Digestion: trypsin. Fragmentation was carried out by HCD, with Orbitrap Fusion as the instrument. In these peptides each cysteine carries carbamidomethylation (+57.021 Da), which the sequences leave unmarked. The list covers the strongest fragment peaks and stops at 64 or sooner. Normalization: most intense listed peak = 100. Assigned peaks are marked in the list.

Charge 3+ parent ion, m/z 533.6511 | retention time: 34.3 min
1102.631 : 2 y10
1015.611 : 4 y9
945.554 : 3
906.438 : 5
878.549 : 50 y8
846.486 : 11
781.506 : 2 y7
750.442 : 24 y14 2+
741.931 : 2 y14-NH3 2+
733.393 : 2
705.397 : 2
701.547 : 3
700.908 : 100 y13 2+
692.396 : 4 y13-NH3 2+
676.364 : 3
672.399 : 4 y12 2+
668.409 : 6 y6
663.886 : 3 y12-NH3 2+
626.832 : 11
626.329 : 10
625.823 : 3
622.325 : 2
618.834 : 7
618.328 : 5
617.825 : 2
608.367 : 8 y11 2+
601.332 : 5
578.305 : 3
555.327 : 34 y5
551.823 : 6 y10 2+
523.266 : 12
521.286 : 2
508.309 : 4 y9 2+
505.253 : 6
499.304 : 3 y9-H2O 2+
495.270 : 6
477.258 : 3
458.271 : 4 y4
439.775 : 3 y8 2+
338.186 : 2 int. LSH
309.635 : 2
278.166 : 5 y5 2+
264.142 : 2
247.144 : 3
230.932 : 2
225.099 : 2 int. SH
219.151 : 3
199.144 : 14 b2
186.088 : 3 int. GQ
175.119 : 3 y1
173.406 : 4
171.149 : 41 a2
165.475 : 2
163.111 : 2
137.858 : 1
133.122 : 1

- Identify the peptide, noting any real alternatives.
  1. VVGQLSHPLLPPSVR	99%

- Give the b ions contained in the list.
  b2.

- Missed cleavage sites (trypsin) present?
  Missed cleavages: none.

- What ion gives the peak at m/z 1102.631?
  Assignment for m/z 1102.631: y10, i.e. the last 10 residues (SHPLLPPSVR), charge 1+.

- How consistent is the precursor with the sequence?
  From the calculated m/z, 533.6507, an error of +0.7 ppm follows.